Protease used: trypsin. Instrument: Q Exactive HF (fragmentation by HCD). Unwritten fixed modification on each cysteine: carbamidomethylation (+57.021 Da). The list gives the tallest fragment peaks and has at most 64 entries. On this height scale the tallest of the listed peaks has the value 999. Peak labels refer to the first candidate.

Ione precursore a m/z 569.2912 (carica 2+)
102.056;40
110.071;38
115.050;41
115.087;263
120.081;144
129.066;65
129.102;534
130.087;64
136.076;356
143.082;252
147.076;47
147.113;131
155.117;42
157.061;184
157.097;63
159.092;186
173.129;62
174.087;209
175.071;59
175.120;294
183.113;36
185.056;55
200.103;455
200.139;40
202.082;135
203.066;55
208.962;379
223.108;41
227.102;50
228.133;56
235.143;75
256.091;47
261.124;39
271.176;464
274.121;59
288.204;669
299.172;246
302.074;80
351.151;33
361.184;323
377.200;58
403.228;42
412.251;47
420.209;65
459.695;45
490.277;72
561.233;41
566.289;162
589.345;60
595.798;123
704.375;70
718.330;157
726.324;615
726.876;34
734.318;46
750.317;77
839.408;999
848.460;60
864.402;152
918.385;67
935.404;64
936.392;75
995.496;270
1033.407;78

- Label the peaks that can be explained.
  y1 +R = 175.12; y2 +I = 288.20; y3 +D = 403.23; y4 +Y = 566.29; y5 +C = 726.32; y6 +I = 839.41; y6 2+ = 420.21; y8 +GV = 995.50; b2 +AA = 143.08; b3 +G = 200.10; b4 +V = 299.17; b5 +I = 412.25; y2-NH3 = 271.18; a2 = 115.09; int. AG = 129.07; int. GV-CO = 129.10; int. GV = 157.10; int. AGV = 228.13; int. IC = 274.12; Y immonium = 136.08

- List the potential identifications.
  {"AAGVICYDIR": "99%"}

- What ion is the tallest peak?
  Assignment for m/z 839.408: y6, i.e. the last 6 residues (ICYDIR), charge 1+.

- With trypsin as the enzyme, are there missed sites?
  Count: 0.

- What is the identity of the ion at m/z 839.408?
  The peak at m/z 839.408 is y6: the last 6 residues (ICYDIR), charge 1+.